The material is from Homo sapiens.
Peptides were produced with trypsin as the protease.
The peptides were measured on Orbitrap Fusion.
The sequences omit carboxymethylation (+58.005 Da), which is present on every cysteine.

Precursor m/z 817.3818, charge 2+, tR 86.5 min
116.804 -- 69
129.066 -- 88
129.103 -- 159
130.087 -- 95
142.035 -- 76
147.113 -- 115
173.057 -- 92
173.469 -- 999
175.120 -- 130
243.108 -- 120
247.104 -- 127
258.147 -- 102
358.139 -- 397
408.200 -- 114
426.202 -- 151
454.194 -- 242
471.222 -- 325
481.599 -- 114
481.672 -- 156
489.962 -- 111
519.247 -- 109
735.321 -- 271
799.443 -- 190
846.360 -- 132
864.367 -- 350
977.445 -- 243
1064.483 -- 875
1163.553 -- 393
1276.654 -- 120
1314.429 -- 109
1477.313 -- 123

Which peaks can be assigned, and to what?
y1 (147.113), y4 (519.247), y6 (735.321), y7 (864.367), y8 (977.445), y9 (1064.483), y10 (1163.553), b2 (173.057), b4 (358.139), b5 (471.222), y1-H2O (129.103), y1-NH3 (130.087), y2-NH3 (258.147), y7-H2O (846.360), b5-NH3 (454.194), internal GGQ (243.108)

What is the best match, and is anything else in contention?
- DGGQLVSIESEDEQK, confident, 99%

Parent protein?
Layilin (LAYN, Q6UX15), residues 74 to 88.

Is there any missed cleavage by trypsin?
There are none.

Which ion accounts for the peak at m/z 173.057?
Ion: b2. m/z: 173.057. Corresponds to the first 2 residues (DG), charge 1+.